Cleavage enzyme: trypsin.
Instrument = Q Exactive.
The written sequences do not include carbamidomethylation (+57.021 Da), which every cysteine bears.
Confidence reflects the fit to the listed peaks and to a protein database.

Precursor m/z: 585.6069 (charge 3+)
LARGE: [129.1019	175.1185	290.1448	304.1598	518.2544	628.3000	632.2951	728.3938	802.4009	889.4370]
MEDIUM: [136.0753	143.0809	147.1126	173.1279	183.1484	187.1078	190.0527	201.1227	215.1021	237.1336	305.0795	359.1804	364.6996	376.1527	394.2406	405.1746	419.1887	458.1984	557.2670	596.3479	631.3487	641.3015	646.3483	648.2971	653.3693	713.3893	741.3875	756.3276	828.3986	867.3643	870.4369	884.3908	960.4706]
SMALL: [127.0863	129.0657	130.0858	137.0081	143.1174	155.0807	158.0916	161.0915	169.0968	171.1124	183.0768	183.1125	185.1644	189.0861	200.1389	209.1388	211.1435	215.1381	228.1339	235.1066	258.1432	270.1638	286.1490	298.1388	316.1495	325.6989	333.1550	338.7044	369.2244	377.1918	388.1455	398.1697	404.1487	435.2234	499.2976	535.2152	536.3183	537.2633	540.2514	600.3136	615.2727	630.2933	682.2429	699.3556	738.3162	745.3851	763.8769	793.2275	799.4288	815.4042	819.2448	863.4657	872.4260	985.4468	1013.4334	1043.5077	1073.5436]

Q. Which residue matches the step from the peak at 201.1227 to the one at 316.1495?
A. They sit 115.0268 apart, and that matches aspartate (D) (residue mass 115.0269).

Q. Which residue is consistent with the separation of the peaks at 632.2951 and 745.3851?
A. The spacing of 113.0900 matches leucine or isoleucine (L/I), whose residue mass is 113.0841.

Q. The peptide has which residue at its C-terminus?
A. It is arginine (R).

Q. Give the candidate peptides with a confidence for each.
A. ISDFGQM[+15.9949]ASGLNIDDR
Reliability: 99%
Other candidates: none in contention

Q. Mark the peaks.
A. y1-NH3 at 158.0916, a2 at 173.1279, y1 at 175.1185, b2-H2O at 183.1125, b2 at 201.1227, internal-SGL at 258.1432, y2 at 290.1448, b3-H2O at 298.1388, b3 at 316.1495, internal-FGQ at 333.1550, y3-NH3 at 388.1455, y3 at 405.1746, y4 at 518.2544, y5-NH3 at 615.2727, b6-H2O at 630.2933, y5 at 632.2951, b6 at 648.2971, y6 at 745.3851, y7 at 802.4009, y8 at 889.4370, y9 at 960.4706, y10-CH4SO at 1043.5077